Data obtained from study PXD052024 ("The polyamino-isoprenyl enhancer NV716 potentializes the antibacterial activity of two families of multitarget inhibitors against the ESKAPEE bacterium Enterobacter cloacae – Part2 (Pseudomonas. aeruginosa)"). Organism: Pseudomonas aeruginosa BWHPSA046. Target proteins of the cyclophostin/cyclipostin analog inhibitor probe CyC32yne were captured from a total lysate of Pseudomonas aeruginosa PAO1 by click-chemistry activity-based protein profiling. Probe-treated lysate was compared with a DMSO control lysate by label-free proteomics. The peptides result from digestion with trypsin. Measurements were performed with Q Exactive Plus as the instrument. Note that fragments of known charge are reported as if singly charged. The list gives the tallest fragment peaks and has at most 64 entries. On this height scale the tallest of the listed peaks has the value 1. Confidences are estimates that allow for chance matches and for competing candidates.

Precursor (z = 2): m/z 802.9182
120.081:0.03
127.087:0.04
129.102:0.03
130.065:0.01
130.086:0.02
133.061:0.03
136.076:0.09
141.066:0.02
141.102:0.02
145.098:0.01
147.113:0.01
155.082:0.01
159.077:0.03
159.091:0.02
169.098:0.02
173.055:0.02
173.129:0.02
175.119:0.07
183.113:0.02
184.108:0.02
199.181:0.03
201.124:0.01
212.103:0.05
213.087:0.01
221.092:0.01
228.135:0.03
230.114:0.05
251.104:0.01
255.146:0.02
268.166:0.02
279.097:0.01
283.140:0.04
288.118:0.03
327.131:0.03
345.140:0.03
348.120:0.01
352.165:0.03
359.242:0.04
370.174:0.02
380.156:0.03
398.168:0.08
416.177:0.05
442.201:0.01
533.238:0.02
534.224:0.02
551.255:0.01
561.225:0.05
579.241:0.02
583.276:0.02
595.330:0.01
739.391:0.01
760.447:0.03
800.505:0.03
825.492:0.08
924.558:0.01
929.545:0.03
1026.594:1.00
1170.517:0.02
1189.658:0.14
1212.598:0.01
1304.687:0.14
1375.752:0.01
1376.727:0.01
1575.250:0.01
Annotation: 175.12 y1 | 359.24 y3 | 800.51 y7 | 929.55 y8 | 1026.59 y9 | 1189.66 y10 | 595.33 y10^2+ | 1304.69 y11 | 230.11 b3 | 416.18 b5 | 579.24 b6 | 212.10 b3-H2O | 283.14 b4-H2O | 398.17 b5-H2O | 561.23 b6-H2O | 141.07 GT-H2O internal | 159.08 GT internal | 251.10 DY-CO internal | 279.10 DY internal | 288.12 TAD internal | 327.13 ENT-H2O internal | 345.14 ENT internal | 136.08 imm Y
Rank 1: AGTADYPENTLLAIR
Confidence: 99%
Modifications: none | Chemical formula: C70H113N19O24 | Calculated monoisotopic mass: 1603.8206 Da | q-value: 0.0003 | Neutral mass: 1603.822 Da